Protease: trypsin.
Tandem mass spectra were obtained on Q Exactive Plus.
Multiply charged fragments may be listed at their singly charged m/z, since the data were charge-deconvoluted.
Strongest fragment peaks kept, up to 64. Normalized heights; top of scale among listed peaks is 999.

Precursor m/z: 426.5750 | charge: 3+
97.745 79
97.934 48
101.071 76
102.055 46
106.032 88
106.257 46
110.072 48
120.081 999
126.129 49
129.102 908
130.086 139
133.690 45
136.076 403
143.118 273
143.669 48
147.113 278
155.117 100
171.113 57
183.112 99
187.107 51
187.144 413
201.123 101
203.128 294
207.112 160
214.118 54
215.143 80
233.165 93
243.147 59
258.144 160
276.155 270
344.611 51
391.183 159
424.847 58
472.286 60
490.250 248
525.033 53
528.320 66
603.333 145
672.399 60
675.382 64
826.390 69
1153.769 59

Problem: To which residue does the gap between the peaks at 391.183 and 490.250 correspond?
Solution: The separation is 99.067, consistent with valine (V) at residue mass 99.068.

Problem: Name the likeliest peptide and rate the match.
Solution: KNTIAFLVDEK
Reliability: secure, 99%

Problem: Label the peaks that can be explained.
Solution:
| m/z | ion |
|---|---|
| 147.113 | y_1 +K |
| 276.155 | y_2 +E |
| 391.183 | y_3 +D |
| 490.250 | y_4 +V |
| 603.333 | y_5 +L |
| 243.147 | b_2 +KN |
| 675.382 | b_6 |
| 129.102 | y_1-H2O |
| 130.086 | y_1-NH3 |
| 258.144 | y_2-H2O |
| 102.055 | E immonium |
| 120.081 | F immonium |

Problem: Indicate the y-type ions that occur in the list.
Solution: y1, y2, y3, y4 and y5.

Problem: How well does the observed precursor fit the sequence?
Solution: Calculation gives m/z 426.5748, hence an error of +0.4 ppm.